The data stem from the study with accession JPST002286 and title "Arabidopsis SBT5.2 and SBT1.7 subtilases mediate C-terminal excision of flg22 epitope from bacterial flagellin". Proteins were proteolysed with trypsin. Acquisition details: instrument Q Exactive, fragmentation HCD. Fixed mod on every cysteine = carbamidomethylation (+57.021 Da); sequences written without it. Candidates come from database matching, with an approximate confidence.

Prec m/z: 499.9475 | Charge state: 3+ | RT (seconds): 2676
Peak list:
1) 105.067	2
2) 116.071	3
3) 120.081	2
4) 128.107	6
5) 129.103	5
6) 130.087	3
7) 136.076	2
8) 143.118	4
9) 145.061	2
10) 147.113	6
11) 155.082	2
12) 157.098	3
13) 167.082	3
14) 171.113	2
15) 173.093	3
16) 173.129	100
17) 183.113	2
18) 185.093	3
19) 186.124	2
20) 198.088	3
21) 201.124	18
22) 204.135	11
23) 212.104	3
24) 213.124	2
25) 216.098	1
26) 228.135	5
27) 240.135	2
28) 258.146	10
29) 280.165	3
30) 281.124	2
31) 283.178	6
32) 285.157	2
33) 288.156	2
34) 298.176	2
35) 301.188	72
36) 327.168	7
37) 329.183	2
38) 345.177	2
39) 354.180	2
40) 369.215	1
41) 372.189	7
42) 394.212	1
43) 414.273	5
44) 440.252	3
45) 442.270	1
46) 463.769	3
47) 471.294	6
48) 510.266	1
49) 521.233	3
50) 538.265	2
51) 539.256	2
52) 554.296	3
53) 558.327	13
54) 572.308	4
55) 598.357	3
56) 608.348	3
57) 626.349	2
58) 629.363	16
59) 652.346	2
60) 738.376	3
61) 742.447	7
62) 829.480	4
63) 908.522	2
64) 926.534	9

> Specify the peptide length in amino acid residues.
Peptide length = 16 residues.

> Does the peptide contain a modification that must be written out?
No modification to report.

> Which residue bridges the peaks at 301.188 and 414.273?
That is a gap of 113.085, so it matches leucine or isoleucine (L/I) (residue mass 113.084).

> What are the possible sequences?
SISGLNPSLASGLPGK
Confidence: very strong, 99%
Next best: nothing close

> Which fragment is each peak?
a2 173.129; y3 301.188; b2 201.124; y7 629.363; y6 558.327; y2 204.135; int ISG 258.146; y10 926.534; b4-H2O 327.168; int SGLN 372.189; y8 742.447; y1 147.113; y5 471.294; y3-H2O 283.178; y1-H2O 129.103; int LN 228.135; y4 414.273; y9 829.480; int GL-CO 143.118; b6 572.308; y10++ 463.769; b6-H2O 554.296; int PS-H2O 167.082; int PS-CO 157.098; int PS 185.093; b5-H2O 440.252; int PSL-H2O 280.165; int NP 212.104; b8-H2O 738.376; y1-NH3 130.087; int ASG-H2O 198.088; int GLN 285.157; int SG 145.061; int PG 155.082; int ISG-H2O 240.135; int PSL 298.176; y10-H2O 908.522; y2-H2O 186.124; int GL 171.113; b2-H2O 183.113; b3 288.156; b4 345.177; int LASG 329.183; int ASG 216.098; int PSLA 369.215

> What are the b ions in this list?
b2, b3, b4 and b6.

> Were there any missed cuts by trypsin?
Count: 0.